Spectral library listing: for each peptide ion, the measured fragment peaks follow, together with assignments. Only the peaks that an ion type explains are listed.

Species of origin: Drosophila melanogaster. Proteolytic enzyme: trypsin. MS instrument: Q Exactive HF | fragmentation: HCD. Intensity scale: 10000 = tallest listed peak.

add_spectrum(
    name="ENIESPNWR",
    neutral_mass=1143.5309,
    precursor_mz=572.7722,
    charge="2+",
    peakList={102.055: (3264, "a1+"), 175.119: (4158, "y1+"), 216.098: (1655, "a2+"), 226.083: (5029, "b2-H2O+"), 244.093: (5586, "b2+"), 339.165: (1382, "b3-H2O+"), 555.272: (2712, "y4-NH3+"), 659.326: (10000, "y5+"), 770.360: (1981, "y6-H2O+"), 788.370: (8643, "y6+"), 901.453: (3284, "y7+")}
)
Reliability: 0.99

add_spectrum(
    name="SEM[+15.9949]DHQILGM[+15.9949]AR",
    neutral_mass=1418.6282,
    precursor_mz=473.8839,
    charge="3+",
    peakList={101.071: (3369, "imm Q"), 102.055: (768, "imm E"), 104.053: (549, "imm M"), 110.072: (2292, "imm H"), 158.092: (862, "y1-NH3+"), 175.119: (3606, "y1+"), 189.087: (4360, "a2+"), 217.082: (1930, "b2+"), 253.093: (1027, "int. DH"), 266.124: (621, "int. HQ"), 372.633: (534, "b6++"), 393.192: (1077, "y3+"), 433.186: (866, "y4-NH3+"), 450.213: (10000, "y4+"), 471.252: (1241, "y8++"), 528.188: (1124, "int. M[+15.9949]DHQ"), 563.297: (5864, "y5+"), 616.203: (619, "b5+"), 676.381: (2783, "y6+"), 680.261: (901, "b6-CH4SO+"), 744.261: (2144, "b6+"), 787.409: (720, "y7-NH3+"), 804.442: (1997, "y7+"), 857.339: (657, "b7+")}
)
Reliability: 0.99